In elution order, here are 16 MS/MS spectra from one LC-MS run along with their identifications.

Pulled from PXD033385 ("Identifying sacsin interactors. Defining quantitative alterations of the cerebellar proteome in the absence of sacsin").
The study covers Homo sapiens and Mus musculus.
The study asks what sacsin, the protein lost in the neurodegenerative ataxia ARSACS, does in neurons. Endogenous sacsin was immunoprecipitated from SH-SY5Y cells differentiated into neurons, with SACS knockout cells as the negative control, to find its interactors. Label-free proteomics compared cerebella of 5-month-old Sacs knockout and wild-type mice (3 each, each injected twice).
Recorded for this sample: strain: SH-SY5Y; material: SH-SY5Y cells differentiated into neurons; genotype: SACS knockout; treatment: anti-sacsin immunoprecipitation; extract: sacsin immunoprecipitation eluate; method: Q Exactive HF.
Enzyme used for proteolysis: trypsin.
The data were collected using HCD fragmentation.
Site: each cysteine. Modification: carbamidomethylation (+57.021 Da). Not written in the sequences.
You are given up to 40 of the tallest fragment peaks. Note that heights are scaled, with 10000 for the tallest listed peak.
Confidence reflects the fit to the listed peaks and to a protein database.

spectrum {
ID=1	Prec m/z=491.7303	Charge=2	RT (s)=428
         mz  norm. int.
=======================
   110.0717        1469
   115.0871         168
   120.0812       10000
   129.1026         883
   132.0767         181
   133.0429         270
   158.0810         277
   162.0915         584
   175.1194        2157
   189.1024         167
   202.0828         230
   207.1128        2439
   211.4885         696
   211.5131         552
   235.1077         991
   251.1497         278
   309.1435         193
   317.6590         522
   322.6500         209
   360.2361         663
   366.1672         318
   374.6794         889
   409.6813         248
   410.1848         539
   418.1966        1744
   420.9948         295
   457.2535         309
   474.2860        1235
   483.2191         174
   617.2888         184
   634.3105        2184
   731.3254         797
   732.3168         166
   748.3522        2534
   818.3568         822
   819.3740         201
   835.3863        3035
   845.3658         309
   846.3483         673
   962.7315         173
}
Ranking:
- FSNCNGKR | 99%
Annotated peaks:
- Imm-F, 120.0812
- y7, 835.3863
- y6, 748.3522
- a2, 207.1128
- y5, 634.3105
- y1, 175.1194
- y7(2+), 418.1966
- b2, 235.1077
- y6(2+), 374.6794
- y7-17, 818.3568
- y6-17, 731.3254
- y3, 360.2361
- y5(2+), 317.6590
- y6-17(2+), 366.1672
- y4-17, 457.2535
- Imm-C(cam), 133.0429
- y7-17(2+), 409.6813
- int. SN, 202.0828
- y5-17(2+), 309.1435
- y5-17, 617.2888
- precursor-17(2+), 483.2191

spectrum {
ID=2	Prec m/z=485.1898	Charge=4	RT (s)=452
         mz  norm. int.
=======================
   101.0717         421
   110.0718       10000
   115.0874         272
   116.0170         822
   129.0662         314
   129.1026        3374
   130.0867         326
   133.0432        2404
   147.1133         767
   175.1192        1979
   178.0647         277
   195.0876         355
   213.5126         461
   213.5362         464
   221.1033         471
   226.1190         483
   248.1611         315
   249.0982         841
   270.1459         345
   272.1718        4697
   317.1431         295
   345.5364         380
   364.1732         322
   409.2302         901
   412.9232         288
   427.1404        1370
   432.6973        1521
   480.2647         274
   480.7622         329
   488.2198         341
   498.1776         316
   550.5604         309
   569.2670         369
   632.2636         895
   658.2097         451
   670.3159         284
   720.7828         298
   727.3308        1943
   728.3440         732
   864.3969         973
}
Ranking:
- CEHACQCQHGTCHPR | 99%
Annotated peaks:
- Imm-H, 110.0718
- y2, 272.1718
- a1, 133.0432
- y1, 175.1192
- y6, 727.3308
- y7(2+), 432.6973
- b3, 427.1404
- y7, 864.3969
- y3, 409.2302
- y10-17(2+), 632.2636
- b5, 658.2097
- Imm-Q, 101.0717
- y4, 569.2670
- int. HG, 195.0876
- y8-17(2+), 488.2198
- y6(2+), 364.1732
- b4, 498.1776
- y11(2+), 720.7828
- y13(4+), 412.9232
- y5, 670.3159

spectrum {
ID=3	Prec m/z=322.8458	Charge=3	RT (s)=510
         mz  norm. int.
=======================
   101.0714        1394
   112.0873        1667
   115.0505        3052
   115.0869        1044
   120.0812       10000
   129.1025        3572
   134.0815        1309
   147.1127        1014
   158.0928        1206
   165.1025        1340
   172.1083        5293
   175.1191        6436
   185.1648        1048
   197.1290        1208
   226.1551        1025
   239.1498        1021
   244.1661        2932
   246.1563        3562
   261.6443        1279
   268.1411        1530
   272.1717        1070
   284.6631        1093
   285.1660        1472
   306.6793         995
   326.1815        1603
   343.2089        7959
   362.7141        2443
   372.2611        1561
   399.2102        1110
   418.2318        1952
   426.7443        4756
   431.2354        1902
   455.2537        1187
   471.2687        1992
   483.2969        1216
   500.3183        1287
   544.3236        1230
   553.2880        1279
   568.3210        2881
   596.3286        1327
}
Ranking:
- GGQRPGAPAR | 99%
Annotated peaks:
- y3, 343.2089
- y1, 175.1191
- y3(2+), 172.1083
- y8(2+), 426.7443
- y2, 246.1563
- b2, 115.0505
- y6, 568.3210
- y7(2+), 362.7141
- y5, 471.2687
- y8-17(2+), 418.2318
- Imm-R-17, 112.0873
- y3-17, 326.1815
- b6-18(2+), 268.1411
- int. QR, 285.1660
- Imm-Q, 101.0714
- b6, 553.2880
- y1-17, 158.0928
- y9(2+), 455.2537
- b4, 399.2102
- y6(2+), 284.6631

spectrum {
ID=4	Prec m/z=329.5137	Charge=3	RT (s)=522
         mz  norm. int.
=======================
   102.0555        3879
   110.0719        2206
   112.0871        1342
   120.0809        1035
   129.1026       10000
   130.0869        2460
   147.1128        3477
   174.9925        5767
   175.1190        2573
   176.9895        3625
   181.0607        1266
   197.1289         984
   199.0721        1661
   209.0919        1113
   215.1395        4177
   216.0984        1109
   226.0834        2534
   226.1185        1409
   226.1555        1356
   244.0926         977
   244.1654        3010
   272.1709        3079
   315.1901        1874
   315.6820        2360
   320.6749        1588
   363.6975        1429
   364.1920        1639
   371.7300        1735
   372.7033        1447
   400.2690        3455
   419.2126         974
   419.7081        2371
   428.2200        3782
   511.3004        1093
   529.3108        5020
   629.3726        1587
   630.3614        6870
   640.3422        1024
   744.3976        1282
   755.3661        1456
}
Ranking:
- LENTERPK | 99%
Annotated peaks:
- y1-18, 129.1026
- y5, 630.3614
- y4, 529.3108
- a2, 215.1395
- Imm-E, 102.0555
- y7-18(2+), 428.2200
- y1, 147.1128
- y3, 400.2690
- y2, 244.1654
- int. EN-18, 226.0834
- y1-17, 130.0869
- y5(2+), 315.6820
- y6-17(2+), 364.1920
- y6(2+), 372.7033
- y6-18(2+), 363.6975
- y2-18, 226.1555
- Imm-R-17, 112.0871
- y6, 744.3976
- int. NT, 216.0984
- y4-18, 511.3004
- int. EN, 244.0926

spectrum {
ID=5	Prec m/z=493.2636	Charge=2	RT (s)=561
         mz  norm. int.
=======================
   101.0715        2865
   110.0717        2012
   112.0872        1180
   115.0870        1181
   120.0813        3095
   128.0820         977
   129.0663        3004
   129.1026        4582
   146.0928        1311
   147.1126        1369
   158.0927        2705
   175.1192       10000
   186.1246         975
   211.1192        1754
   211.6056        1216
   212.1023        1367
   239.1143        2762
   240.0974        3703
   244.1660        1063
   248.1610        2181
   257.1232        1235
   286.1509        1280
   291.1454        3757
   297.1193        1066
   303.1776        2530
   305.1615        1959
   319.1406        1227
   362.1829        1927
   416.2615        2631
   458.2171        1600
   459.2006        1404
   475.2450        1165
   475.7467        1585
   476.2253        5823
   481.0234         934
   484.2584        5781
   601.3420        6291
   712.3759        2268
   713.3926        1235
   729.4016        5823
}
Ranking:
- QQQGQLQR | 99%
Annotated peaks:
- y1, 175.1192
- y5, 601.3420
- y6, 729.4016
- precursor-18(2+), 484.2584
- b2-17, 240.0974
- a1, 101.0715
- b2-18, 239.1143
- y1-17, 158.0927
- y3, 416.2615
- y2, 303.1776
- y6-17, 712.3759
- y2-17, 286.1509
- b2, 257.1232
- Imm-R-17, 112.0872

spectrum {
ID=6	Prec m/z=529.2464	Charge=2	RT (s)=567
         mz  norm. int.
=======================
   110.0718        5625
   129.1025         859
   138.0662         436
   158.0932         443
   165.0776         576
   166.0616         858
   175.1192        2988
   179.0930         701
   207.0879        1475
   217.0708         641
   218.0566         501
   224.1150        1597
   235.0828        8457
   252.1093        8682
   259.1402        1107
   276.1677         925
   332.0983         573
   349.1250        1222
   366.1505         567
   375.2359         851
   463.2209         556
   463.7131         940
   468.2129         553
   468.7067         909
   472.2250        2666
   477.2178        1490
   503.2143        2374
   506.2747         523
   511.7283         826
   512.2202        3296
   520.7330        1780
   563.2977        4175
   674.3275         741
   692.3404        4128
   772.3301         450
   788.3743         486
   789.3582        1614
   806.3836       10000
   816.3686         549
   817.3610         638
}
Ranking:
- NHNEGMVTR | 99%
Annotated peaks:
- y7, 806.3836
- b2, 252.1093
- b2-17, 235.0828
- Imm-H, 110.0718
- y5, 563.2977
- y6, 692.3404
- y1, 175.1192
- y8(2+), 472.2250
- precursor-17(2+), 520.7330
- y7-17, 789.3582
- a2, 224.1150
- b3-17, 349.1250
- y2-17, 259.1402
- y8-17(2+), 463.7131
- y2, 276.1677
- y3, 375.2359
- y6-18, 674.3275
- b3, 366.1505
- y8-18(2+), 463.2209
- y4, 506.2747
- y7-18, 788.3743
- y1-17, 158.0932

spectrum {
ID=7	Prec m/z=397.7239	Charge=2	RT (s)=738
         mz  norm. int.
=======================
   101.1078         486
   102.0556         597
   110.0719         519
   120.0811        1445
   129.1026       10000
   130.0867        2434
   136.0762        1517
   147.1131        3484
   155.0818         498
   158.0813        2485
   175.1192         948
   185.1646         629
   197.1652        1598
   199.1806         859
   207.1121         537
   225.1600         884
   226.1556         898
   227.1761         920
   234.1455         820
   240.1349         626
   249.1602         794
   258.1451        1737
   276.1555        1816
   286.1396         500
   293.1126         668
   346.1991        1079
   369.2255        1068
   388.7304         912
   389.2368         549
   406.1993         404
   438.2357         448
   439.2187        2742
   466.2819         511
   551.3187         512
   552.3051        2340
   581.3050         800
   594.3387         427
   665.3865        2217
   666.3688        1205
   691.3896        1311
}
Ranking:
- KDLGFSK | 95%
Annotated peaks:
- y1-18, 129.1026
- y1, 147.1131
- y1-17, 130.0867
- Imm-F, 120.0811
- y2, 234.1455
- y5, 551.3187
- a1, 101.1078
- y4, 438.2357

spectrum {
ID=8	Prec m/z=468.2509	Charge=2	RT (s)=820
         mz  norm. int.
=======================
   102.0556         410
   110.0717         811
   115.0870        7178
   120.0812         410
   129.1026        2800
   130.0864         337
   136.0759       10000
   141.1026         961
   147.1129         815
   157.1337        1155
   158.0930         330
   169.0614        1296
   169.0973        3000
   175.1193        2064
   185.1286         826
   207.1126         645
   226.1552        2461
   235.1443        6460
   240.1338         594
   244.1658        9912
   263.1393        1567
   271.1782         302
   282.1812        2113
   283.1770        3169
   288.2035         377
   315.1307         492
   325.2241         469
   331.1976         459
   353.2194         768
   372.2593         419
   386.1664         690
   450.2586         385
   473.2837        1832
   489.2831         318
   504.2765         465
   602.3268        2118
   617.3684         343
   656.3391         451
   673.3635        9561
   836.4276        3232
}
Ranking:
- VYAENAIR | 99%
Annotated peaks:
- Imm-Y, 136.0759
- y6, 673.3635
- a2, 235.1443
- y7, 836.4276
- y5, 602.3268
- y1, 175.1193
- y4, 473.2837
- b2, 263.1393
- int. AI-28, 157.1337
- int. AI, 185.1286
- int. AENA, 386.1664
- int. AEN, 315.1307
- y6-17, 656.3391
- Imm-E, 102.0556
- y2, 288.2035
- y1-17, 158.0930
- y2-17, 271.1782

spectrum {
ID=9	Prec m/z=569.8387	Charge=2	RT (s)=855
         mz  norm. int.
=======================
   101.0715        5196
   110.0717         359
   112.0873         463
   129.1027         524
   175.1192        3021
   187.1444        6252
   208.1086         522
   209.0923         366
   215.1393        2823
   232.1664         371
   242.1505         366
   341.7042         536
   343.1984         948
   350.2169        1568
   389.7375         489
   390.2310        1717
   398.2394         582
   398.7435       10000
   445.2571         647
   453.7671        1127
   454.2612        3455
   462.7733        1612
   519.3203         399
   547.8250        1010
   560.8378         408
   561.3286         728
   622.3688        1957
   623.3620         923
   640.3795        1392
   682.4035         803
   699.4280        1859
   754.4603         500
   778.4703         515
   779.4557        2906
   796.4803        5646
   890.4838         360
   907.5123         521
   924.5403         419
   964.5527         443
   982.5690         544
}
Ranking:
- TLQPPSALRR | 99%
Annotated peaks:
- y7(2+), 398.7435
- a2, 187.1444
- y7, 796.4803
- Imm-Q, 101.0715
- y8-17(2+), 454.2612
- y1, 175.1192
- y7-17, 779.4557
- b2, 215.1393
- int. PPSALR, 622.3688
- y6, 699.4280
- y7-17(2+), 390.2310
- y8(2+), 462.7733
- y6(2+), 350.2169
- y8-18(2+), 453.7671
- b3, 343.1984
- y6-17, 682.4035
- precursor-17(2+), 561.3286
- y6-17(2+), 341.7042
- y8-17, 907.5123
- y7-18, 778.4703
- y7-18(2+), 389.7375
- Imm-R-17, 112.0873
- b9, 964.5527
- y8, 924.5403
- precursor-18(2+), 560.8378
- y9(2+), 519.3203
- int. LQ, 242.1505

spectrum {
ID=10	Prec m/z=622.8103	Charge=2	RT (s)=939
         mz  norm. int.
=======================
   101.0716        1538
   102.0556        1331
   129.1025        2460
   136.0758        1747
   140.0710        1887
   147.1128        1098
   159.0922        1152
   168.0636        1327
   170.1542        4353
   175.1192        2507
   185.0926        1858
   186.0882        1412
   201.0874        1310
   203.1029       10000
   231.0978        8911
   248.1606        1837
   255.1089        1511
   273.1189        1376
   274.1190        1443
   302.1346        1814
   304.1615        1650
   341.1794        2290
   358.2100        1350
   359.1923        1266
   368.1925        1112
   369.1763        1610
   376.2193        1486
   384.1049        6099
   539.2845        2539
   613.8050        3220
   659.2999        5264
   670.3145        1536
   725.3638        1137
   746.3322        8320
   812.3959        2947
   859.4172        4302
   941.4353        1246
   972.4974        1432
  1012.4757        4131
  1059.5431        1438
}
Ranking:
- QGSLLSPEEER | 99%
Annotated peaks:
- y6, 746.3322
- y5, 659.2999
- y7, 859.4172
- precursor-18(2+), 613.8050
- y1, 175.1192
- y2, 304.1615
- b4-17, 369.1763
- a1, 101.0716
- b3-18, 255.1089
- y8, 972.4974
- b2, 186.0882
- b3, 273.1189
- Imm-E, 102.0556
- b4-18, 368.1925
Apparently also in the isolation window: TEAESWYQTK/2 at m/z 621.79, with y1 147.1128, b2 231.0978, y2 248.1606, b3 302.1346, y3 376.2193, y4 539.2845, y5 725.3638, y6 812.3959, y7 941.4353, y8 1012.4757

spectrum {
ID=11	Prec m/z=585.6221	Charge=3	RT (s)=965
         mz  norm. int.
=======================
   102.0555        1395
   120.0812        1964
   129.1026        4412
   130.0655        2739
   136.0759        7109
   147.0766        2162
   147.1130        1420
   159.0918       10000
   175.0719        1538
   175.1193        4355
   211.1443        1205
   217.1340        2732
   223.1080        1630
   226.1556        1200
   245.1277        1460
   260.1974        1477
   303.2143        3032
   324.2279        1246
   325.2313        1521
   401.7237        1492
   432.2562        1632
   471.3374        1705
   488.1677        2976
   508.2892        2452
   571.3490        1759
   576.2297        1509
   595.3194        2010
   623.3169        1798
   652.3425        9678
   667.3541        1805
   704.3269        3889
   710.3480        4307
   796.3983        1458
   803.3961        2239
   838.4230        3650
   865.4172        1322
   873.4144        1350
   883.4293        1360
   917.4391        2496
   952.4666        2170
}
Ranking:
- KPFSEDVNWGYEKR | 99%
Annotated peaks:
- Imm-W, 159.0918
- y5, 652.3425
- Imm-Y, 136.0759
- y1, 175.1193
- b6, 704.3269
- y6, 838.4230
- y2, 303.2143
- int. PF-28, 217.1340
- b8, 917.4391
- b7, 803.3961
- y7, 952.4666
- y4, 595.3194
- Imm-F, 120.0812
- y3, 432.2562
- int. PFSED, 576.2297
- int. PF, 245.1277
- Imm-E, 102.0555
- b2, 226.1556

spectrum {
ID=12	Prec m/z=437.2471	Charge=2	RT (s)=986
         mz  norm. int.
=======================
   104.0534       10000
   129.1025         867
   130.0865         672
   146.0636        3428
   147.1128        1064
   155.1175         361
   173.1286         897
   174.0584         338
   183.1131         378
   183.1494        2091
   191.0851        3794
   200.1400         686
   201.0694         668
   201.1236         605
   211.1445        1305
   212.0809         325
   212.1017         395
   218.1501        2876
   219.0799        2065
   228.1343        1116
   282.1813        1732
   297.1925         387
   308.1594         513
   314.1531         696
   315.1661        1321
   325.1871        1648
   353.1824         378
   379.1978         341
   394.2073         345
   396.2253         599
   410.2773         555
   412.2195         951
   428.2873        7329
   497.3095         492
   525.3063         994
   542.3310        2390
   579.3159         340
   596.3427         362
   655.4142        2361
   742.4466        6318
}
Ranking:
- MSLNPIAK | 99%
Annotated peaks:
- Imm-M, 104.0534
- y4, 428.2873
- y7, 742.4466
- a2, 191.0851
- y2, 218.1501
- y5, 542.3310
- y6, 655.4142
- int. PI-28, 183.1494
- b2, 219.0799
- int. PIA, 282.1813
- int. LNP, 325.1871
- int. SLN, 315.1661
- int. PI, 211.1445
- int. LN, 228.1343
- y1, 147.1128
- y5-17, 525.3063
- int. SLNP, 412.2195
- y1-18, 129.1025
- b3-18, 314.1531
- y2-18, 200.1400
- y1-17, 130.0865
- b2-18, 201.0694
- y2-17, 201.1236
- int. NPIA, 396.2253
- y4-18, 410.2773
- int. NP, 212.1017

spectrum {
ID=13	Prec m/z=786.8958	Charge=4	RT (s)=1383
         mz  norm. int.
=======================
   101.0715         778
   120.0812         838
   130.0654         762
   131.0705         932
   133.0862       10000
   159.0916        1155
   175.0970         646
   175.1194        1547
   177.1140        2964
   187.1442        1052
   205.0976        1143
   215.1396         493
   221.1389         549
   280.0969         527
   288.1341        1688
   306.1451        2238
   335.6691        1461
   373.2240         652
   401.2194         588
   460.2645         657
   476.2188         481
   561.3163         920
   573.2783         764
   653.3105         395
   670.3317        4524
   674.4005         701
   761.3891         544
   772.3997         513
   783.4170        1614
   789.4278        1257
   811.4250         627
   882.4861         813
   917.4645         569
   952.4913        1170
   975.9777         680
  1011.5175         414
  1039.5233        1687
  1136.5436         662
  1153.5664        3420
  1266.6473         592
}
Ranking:
- SPQPPPPAPAPARDELPDWNEVLPPWDR | 90%
Annotated peaks:
- y5, 670.3317
- y6, 783.4170
- y1, 175.1194
- y5(2+), 335.6691
- Imm-W, 159.0916
- y7, 882.4861
- Imm-Q, 101.0715
- y4, 573.2783
- b16(2+), 811.4250
- b18(2+), 917.4645
- b8, 772.3997
- y8, 1011.5175
- y5-17, 653.3105

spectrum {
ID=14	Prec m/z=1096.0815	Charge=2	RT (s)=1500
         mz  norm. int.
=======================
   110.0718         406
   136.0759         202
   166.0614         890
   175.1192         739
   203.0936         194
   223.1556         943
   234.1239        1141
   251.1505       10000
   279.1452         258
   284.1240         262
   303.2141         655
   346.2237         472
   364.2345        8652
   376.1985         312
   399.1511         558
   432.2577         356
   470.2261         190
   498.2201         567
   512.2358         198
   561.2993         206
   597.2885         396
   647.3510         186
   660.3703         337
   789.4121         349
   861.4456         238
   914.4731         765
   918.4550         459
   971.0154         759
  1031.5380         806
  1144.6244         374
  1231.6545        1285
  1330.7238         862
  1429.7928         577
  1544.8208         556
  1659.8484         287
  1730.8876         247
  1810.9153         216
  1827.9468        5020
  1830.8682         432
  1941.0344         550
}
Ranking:
- LHLPADDVVSIIEEVEEKR | 99%
Annotated peaks:
- b2, 251.1505
- b3, 364.2345
- y16, 1827.9468
- y10, 1231.6545
- a2, 223.1556
- y11, 1330.7238
- y8, 1031.5380
- y16(2+), 914.4731
- y17(2+), 971.0154
- y1, 175.1192
- y2, 303.2141
- y12, 1429.7928
- int. PADDV, 498.2201
- int. PADD, 399.1511
- y13, 1544.8208
- y17, 1941.0344
- b3-18, 346.2237
- y7, 918.4550
- Imm-H, 110.0718
- int. PADDVV, 597.2885
- y9, 1144.6244
- y3, 432.2577
- y6, 789.4121
- y5, 660.3703
- y14, 1659.8484
- int. PAD, 284.1240
- y15, 1730.8876
- b8, 861.4456
- y16-17, 1810.9153
- y4, 561.2993
- b6, 647.3510

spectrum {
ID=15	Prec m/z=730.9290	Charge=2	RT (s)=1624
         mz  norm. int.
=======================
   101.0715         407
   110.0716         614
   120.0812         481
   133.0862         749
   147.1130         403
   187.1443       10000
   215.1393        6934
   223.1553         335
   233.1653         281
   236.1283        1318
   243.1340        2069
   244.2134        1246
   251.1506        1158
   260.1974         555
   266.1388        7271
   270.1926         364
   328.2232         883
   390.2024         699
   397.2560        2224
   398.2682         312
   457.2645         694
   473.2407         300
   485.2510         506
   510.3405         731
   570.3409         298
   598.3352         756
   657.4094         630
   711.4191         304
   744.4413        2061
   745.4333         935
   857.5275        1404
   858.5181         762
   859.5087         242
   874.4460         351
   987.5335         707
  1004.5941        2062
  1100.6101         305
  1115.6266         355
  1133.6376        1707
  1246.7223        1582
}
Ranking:
- TIIEFLSFLHLK | 99%
Annotated peaks:
- a2, 187.1443
- b2, 215.1393
- y3, 397.2560
- int. IE, 243.1340
- y8, 1004.5941
- y6, 744.4413
- y9, 1133.6376
- y10, 1246.7223
- y7, 857.5275
- int. LH, 251.1506
- b3, 328.2232
- y4, 510.3405
- int. IEF, 390.2024
- b4, 457.2645
- y5, 657.4094
- Imm-H, 110.0716
- y2, 260.1974
- int. SFLH, 485.2510
- Imm-F, 120.0812
- y1, 147.1130
- y9-18, 1115.6266
- int. LH-28, 223.1553

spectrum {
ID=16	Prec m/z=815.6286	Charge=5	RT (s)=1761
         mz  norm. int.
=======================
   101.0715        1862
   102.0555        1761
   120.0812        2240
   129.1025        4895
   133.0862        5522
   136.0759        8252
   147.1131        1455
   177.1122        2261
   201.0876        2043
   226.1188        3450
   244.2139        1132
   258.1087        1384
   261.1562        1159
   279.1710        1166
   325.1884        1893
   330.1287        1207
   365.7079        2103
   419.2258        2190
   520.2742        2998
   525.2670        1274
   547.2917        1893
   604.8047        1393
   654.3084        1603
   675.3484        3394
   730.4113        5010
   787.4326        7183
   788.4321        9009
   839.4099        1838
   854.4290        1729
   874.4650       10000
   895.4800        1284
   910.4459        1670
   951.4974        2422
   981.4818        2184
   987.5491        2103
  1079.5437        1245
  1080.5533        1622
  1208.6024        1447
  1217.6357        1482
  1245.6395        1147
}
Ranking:
- KAEAFQLYQEAAQLDMLLEKLPQVAEEISGPLTSANK | 90%
Annotated peaks:
- y9, 874.4650
- b7, 788.4321
- Imm-Y, 136.0759
- y8, 787.4326
- y7, 730.4113
- y1-18, 129.1025
- int. PQ, 226.1188
- b6, 675.3484
- y5, 520.2742
- b8, 951.4974
- Imm-F, 120.0812
- y4, 419.2258
- y7(2+), 365.7079
- y10, 987.5491
- int. AE, 201.0876
- int. PQV, 325.1884
- b5, 547.2917
- Imm-Q, 101.0715
- Imm-E, 102.0555
- b16-18(2+), 910.4459
- int. PQVAEE, 654.3084
- b21(2+), 1217.6357
- y1, 147.1131
- b10, 1208.6024
- b10(2+), 604.8047
- int. QE, 258.1087
- int. PQVAE, 525.2670
- int. AEE, 330.1287
- y2, 261.1562
- y12, 1245.6395